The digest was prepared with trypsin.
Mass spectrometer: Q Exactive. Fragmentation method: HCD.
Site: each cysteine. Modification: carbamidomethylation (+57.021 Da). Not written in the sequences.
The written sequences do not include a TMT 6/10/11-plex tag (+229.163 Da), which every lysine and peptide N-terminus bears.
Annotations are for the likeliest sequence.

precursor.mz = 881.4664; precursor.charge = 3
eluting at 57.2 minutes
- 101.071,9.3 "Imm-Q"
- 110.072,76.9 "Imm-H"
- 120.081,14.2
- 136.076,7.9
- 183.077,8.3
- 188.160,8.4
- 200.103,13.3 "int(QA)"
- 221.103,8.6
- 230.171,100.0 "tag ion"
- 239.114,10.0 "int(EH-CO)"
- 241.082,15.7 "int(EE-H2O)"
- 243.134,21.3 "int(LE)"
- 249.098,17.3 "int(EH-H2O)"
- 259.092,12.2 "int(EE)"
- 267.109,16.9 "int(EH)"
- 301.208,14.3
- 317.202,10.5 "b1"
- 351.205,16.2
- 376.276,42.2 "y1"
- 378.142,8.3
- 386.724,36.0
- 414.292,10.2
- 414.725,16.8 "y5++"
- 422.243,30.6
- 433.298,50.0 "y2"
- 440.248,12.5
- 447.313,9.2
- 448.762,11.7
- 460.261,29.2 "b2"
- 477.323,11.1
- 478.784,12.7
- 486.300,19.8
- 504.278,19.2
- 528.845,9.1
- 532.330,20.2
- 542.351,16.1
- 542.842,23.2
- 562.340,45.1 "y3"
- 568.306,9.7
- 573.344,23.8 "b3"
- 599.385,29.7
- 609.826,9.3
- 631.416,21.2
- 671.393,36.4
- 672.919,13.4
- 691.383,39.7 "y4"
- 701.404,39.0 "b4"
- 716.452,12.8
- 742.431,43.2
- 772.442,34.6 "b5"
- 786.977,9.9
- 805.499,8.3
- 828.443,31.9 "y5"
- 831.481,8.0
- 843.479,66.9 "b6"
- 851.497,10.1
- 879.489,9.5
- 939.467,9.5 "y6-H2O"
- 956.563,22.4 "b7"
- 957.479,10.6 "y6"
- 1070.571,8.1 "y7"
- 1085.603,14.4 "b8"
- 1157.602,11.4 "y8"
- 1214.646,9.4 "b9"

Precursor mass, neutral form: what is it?
2641.377 Da. Working: subtract the proton mass 1.00728 from the m/z, then multiply by 3.

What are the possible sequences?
{"SE[Methyl]LQAALEEAEASLEHEEGK": "90%"}

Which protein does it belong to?
Myosin-1 (Myh1, Q5SX40), residues 1545 to 1564.

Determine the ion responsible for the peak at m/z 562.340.
Ion: y3. m/z: 562.340. Corresponds to the last 3 residues (EGK), charge 1+.